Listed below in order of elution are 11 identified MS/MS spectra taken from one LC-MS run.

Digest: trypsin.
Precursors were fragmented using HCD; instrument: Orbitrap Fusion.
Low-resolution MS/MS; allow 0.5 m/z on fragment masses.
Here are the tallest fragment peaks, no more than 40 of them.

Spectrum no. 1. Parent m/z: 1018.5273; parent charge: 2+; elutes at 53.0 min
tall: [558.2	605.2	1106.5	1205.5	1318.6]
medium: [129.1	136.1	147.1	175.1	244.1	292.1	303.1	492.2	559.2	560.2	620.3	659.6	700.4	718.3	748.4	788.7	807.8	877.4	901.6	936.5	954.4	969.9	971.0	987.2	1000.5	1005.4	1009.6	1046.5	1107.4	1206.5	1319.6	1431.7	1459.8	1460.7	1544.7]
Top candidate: AYGAELILVTKEQGMEGAR
Confidence: confident
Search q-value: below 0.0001
Measured neutral mass: 2035.040 Da
Marked peaks: 175.1 y1 +R | 303.1 y3 +GA | 620.3 y6 +GME | 748.4 y7 +Q | 877.4 y8 +E | 1005.4 y9 +K | 1106.5 y10 +T | 1205.5 y11 +V | 1318.6 y12 +L | 1431.7 y13 +I | 1544.7 y14 +L | 901.6 y17 2+ +GAE | 292.1 b3 +AYG | 492.2 b5 +AE | 605.2 b6 +L | 718.3 b7 +I | 1009.6 prec-H2O 2+ | 136.1 Y immonium | 1107.4 y10 isotope | 1206.5 y11 isotope | 1319.6 y12 isotope

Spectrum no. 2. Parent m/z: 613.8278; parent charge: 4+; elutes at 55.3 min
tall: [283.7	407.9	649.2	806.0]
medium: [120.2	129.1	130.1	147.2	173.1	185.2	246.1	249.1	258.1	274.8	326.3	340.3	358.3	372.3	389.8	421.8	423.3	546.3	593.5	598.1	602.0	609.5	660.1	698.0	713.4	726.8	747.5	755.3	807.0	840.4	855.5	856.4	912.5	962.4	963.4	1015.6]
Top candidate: RKPTM[+15.9949]LVTDLTLRFDPEFEK
Confidence: fairly confident
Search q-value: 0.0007
Measured neutral mass: 2451.282 Da
Marked peaks: 147.2 y1 +K | 423.3 y3 +FE | 649.2 y5 +PE | 698.0 y11 2+ | 755.3 y12 2+ +D | 806.0 y13 2+ +T | 855.5 y14 2+ +V | 372.3 b6 2+ | 421.8 b7 2+ +V | 1015.6 b17 2+ | 258.1 y2-H2O | 129.1 a1 or y1-H2O | 609.5 prec-H2O 4+ | 120.2 F immonium

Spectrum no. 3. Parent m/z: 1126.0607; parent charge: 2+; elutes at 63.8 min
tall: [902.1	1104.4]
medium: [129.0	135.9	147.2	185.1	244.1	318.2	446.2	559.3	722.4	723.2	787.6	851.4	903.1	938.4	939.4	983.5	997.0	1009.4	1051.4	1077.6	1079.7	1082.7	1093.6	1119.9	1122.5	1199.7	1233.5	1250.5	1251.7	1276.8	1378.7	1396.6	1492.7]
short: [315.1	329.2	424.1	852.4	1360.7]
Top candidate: VIGTATSENGAQAISEYLGANGK
Confidence: confident
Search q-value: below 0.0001
Measured neutral mass: 2250.107 Da
Marked peaks: 147.2 y1 +K | 318.2 y3 +NG | 446.2 y5 +GA | 559.3 y6 +L | 722.4 y7 +Y | 851.4 y8 +E | 938.4 y9 +S | 1051.4 y10 +I | 1122.5 y11 +A | 1250.5 y12 +Q | 1378.7 y14 +GA | 1492.7 y15 +N | 129.0 y1-H2O | 1233.5 y12-NH3 | 1360.7 y14-H2O | 424.1 b5-H2O | 983.5 b11-H2O | 185.1 a2 | 135.9 Y immonium | 852.4 y8 isotope | 939.4 y9 isotope

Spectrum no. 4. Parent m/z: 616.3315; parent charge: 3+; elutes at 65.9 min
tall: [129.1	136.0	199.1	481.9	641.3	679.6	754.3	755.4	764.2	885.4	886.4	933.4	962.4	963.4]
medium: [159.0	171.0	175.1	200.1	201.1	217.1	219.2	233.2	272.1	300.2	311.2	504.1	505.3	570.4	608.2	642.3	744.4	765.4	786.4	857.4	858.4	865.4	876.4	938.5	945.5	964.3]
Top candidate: QARVDAIMPTFIETVR
Confidence: confident
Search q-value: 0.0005
Measured neutral mass: 1845.973 Da
Marked peaks: 175.1 y1 +R | 504.1 y4 +ETV | 764.2 y6 +FI | 865.4 y7 +T | 962.4 y8 +P | 481.9 y8 2+ | 641.3 b6 | 754.3 b7 +I | 885.4 b8 +M | 857.4 a8 | 642.3 b6 isotope | 755.4 b7 isotope | 765.4 y6 isotope

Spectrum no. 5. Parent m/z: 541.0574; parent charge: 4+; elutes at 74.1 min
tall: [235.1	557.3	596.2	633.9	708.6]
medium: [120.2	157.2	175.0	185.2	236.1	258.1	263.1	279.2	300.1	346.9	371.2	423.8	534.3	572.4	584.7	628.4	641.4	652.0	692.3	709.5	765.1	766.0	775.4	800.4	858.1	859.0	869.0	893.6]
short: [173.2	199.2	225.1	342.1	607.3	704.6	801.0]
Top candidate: DFIADAILSRKPQVVGIYR
Confidence: confident
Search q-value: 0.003
Measured neutral mass: 2160.200 Da
Marked peaks: 175.0 y1 +R | 607.3 y5 | 652.0 y11 2+ | 708.6 y12 2+ +L | 765.1 y13 2+ +I | 800.4 y14 2+ +A | 858.1 y15 2+ +D | 572.4 y15 3+ | 893.6 y16 2+ +A | 596.2 y16 3+ | 633.9 y17 3+ +I | 263.1 b2 +DF | 157.2 y1-H2O | 235.1 a2 | 534.3 y14 3+ or a5 | 120.2 F immonium

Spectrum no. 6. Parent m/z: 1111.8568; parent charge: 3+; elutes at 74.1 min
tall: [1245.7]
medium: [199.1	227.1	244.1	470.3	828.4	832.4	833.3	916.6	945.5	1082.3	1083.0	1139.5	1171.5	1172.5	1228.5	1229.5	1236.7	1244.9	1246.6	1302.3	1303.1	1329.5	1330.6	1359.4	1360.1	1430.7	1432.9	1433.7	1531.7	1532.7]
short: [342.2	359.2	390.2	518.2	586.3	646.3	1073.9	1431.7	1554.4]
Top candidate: LLDQFNNPDNPYAHYTTTGPEIWQQTGGR
Confidence: confident
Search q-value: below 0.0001
Measured neutral mass: 3332.549 Da
Marked peaks: 390.2 y4 | 518.2 y5 +Q | 646.3 y6 +Q | 832.4 y7 +W | 945.5 y8 +I | 1228.5 y11 +GPE | 1329.5 y12 +T | 1430.7 y13 +T | 1531.7 y14 +T | 916.6 y16 2+ +HY | 1139.5 y20 2+ | 1244.9 y22 2+ +PD | 1302.3 y23 2+ +N | 1359.4 y24 2+ +N | 1432.9 y25 2+ +F | 1554.4 y27 2+ +DQ | 227.1 b2 +LL | 342.2 b3 +D | 470.3 b4 +Q | 828.4 b7-NH3 | 199.1 a2 | 586.3 y10 2+ or b10 2+ | 1082.3 y19 2+ or b19 2+ | 1171.5 y10 or b10 | 833.3 y7 isotope | 1229.5 y11 isotope | 1330.6 y12 isotope | 1532.7 y14 isotope

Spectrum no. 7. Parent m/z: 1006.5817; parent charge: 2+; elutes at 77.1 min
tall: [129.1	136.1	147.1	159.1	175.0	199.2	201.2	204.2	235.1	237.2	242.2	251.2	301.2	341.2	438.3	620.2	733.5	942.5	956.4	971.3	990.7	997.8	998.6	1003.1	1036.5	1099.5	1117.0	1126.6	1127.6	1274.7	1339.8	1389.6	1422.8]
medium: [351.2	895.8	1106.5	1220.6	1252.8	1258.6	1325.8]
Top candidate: RPKEPAILAEISGIVSFGK
Confidence: fairly confident
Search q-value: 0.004
Measured neutral mass: 2011.149 Da
Marked peaks: 147.1 y1 +K | 204.2 y2 +G | 351.2 y3 +F | 438.3 y4 +S | 1036.5 y10 | 1220.6 y12 +LA | 237.2 b2-NH3 | 129.1 a1 or y1-H2O | 997.8 prec-H2O 2+

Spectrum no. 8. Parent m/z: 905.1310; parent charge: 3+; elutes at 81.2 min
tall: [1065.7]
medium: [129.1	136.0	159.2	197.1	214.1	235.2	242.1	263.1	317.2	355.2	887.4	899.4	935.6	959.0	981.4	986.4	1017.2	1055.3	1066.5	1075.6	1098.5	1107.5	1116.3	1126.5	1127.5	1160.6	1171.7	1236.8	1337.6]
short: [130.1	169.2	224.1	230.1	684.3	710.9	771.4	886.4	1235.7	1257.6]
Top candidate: QLIQTPYGSAWMYVYQRPVDGLK
Confidence: fairly confident
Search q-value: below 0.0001
Measured neutral mass: 2712.371 Da
Marked peaks: 317.2 y3 +GLK | 1075.6 y9 | 1337.6 y11 +YV | 935.6 y16 2+ | 1017.2 y17 2+ +Y | 1065.7 y18 2+ +P | 710.9 y18 3+ | 1116.3 y19 2+ +T | 1236.8 y21 2+ +IQ | 242.1 b2 +QL | 355.2 b3 +I | 129.1 y1-H2O | 224.1 b2-H2O | 169.2 b3-H2O 2+ | 214.1 a2 | 899.4 prec-H2O 3+ | 136.0 Y immonium | 159.2 W immonium

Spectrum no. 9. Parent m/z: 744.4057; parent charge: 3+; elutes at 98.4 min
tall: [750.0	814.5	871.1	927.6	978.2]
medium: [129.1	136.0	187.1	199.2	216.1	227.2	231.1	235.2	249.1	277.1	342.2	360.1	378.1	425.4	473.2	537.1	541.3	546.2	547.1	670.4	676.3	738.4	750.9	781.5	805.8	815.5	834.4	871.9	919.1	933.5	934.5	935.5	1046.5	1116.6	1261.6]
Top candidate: EFTLLEFFLRHQGEVLPR
Confidence: confident
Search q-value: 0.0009
Measured neutral mass: 2230.195 Da
Marked peaks: 670.4 y6 | 546.2 y9 2+ +RHQ | 676.3 y11 2+ +FL | 750.0 y12 2+ +F | 814.5 y13 2+ +E | 871.1 y14 2+ +L | 927.6 y15 2+ +L | 978.2 y16 2+ +T | 277.1 b2 +EF | 378.1 b3 +T | 360.1 b3-H2O | 249.1 a2 | 781.5 b12 2+ or y7-NH3 | 738.4 prec-H2O 3+

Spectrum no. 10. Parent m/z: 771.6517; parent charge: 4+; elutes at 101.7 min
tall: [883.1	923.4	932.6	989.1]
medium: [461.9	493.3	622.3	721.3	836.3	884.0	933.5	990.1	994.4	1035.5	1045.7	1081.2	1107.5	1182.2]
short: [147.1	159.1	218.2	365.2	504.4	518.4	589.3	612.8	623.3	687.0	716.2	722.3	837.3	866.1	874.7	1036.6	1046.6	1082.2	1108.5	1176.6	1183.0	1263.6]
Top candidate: IFDRYLNLLDYSHNVLLASDVEQFAK
Confidence: confident
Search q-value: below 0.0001
Measured neutral mass: 3082.578 Da
Marked peaks: 147.1 y1 +K | 218.2 y2 +A | 365.2 y3 +F | 493.3 y4 +Q | 622.3 y5 +E | 721.3 y6 +V | 836.3 y7 +D | 923.4 y8 +S | 994.4 y9 +A | 1107.5 y10 +L | 461.9 b7 2+ | 1035.5 b8 +L | 1263.6 b10 +LD | 883.1 b14 2+ | 932.6 b15 2+ +V | 989.1 b16 2+ +L | 1045.7 b17 2+ +L | 1081.2 b18 2+ +A | 1182.2 b20 2+ +SD | 623.3 y5 isotope | 722.3 y6 isotope | 837.3 y7 isotope | 1036.6 b8 isotope | 1108.5 y10 isotope

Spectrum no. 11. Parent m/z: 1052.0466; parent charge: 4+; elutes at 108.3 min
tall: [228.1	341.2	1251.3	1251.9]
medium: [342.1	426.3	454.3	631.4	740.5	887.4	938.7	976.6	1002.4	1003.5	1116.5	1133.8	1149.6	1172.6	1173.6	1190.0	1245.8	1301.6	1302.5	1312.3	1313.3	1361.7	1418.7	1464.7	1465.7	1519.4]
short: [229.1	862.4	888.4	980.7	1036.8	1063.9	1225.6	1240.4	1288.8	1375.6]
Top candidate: LNLIPSMASIQTTLVNNEVSKPLFDMAKGETPFEINSR
Confidence: fairly confident
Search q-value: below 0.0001
Measured neutral mass: 4204.157 Da
Marked peaks: 862.4 y7 | 1149.6 y10 +GET | 740.5 y13 2+ +MAK | 976.6 y17 2+ | 1133.8 y20 2+ +VSK | 1312.3 y23 2+ +NNE | 1361.7 y24 2+ +V | 1418.7 y25 2+ +L | 1519.4 y27 2+ +TT | 1251.3 y34 3+ | 228.1 b2 +LN | 341.2 b3 +L | 454.3 b4 +I | 1063.9 b20 2+ | 1464.7 b27 2+ | 1465.7 b14-H2O | 426.3 a4 | 1190.0 y32 3+ or y21-NH3 2+